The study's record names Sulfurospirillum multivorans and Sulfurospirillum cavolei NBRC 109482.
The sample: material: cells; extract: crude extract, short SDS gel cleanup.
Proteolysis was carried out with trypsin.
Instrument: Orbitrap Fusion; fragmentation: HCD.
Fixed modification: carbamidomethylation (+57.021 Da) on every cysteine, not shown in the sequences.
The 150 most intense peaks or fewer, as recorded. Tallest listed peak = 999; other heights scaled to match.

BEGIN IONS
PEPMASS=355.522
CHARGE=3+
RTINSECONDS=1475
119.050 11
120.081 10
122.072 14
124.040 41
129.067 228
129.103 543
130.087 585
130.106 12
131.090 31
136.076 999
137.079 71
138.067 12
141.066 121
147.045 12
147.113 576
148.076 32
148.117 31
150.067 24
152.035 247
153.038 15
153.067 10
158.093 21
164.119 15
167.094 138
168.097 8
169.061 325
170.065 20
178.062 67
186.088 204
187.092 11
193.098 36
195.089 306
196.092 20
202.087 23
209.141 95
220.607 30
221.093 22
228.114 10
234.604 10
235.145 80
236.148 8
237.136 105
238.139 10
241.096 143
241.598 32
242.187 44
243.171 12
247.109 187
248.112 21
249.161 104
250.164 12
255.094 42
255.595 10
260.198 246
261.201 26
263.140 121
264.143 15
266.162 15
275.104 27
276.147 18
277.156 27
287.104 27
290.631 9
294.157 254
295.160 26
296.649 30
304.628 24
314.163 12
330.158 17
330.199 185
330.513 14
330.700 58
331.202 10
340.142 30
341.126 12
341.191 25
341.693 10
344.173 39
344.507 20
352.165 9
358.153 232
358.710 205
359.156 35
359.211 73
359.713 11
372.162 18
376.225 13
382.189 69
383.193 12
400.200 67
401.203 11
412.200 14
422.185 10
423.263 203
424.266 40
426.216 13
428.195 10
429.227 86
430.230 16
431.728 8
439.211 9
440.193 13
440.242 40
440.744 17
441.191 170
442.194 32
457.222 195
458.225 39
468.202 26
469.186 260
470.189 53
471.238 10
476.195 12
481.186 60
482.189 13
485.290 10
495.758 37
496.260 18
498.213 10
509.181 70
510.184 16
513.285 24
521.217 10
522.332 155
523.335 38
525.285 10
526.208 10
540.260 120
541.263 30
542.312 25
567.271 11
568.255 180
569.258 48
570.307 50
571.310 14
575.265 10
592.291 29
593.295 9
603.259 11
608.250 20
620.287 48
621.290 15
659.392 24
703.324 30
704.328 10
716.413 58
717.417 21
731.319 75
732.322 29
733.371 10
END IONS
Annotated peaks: 147.113 is y1+ +K, 260.198 is y2+ +L, 423.263 is y3+ +Y, 522.332 is y4+ +V, 659.392 is y5+ +H, 330.199 is y5++, 716.413 is y6+ +G, 358.710 is y6++, 440.242 is y7++ +Y, 186.088 is b2+ +GQ, 129.103 is y1-H2O+, 130.087 is y1-NH3+, 242.187 is y2-H2O+, 243.171 is y2-NH3+, 431.728 is y7-NH3++, 495.758 is y8-NH3++, 169.061 is b2-NH3+, 526.208 is b5-NH3+, 158.093 is a2+, 167.094 is internal GH-CO, 193.098 is internal YG-CO, 195.089 is internal GH, 209.141 is internal HV-CO, 221.093 is internal YG, 235.145 is internal VY-CO, 237.136 is internal HV, 249.161 is internal YL-CO, 263.140 is internal VY, 277.156 is internal YL, 294.157 is internal GHV, 358.153 is internal YGH, 376.225 is internal VYL, 400.200 is internal HVY, 457.222 is internal YGHV, 513.285 is internal HVYL, 136.076 is Y immonium, 130.106 is y1-H2O+ isotope, 131.090 is y1-NH3+ isotope, 137.079 is Y immonium isotope, 148.117 is y1+ isotope, 168.097 is internal GH-CO isotope, 170.065 is b2-NH3+ isotope, 187.092 is b2+ isotope, 196.092 is internal GH isotope, 236.148 is internal VY-CO isotope, 238.139 is internal HV isotope, 250.164 is internal YL-CO isotope, 261.201 is y2+ isotope, 264.143 is internal VY isotope, 295.160 is internal GHV isotope, 330.700 is y5++ isotope, 331.202 is y5++ 2nd isotope, 359.156 is internal YGH isotope, 359.211 is y6++ isotope, 359.713 is y6++ 2nd isotope, 401.203 is internal HVY isotope, 424.266 is y3+ isotope, 440.744 is y7++ isotope, 458.225 is internal YGHV isotope, 496.260 is y8-NH3++ isotope, 523.335 is y4+ isotope, 717.417 is y6+ isotope
Sequences that fit:
1. GQYGHVYLK: very high
Share of listed intensity explained: 67% | Backbone bonds with an ion: 7 of 8 | Protein match: Elongation factor G (fusA, A0AA86AJA1) | Position in protein: 504-512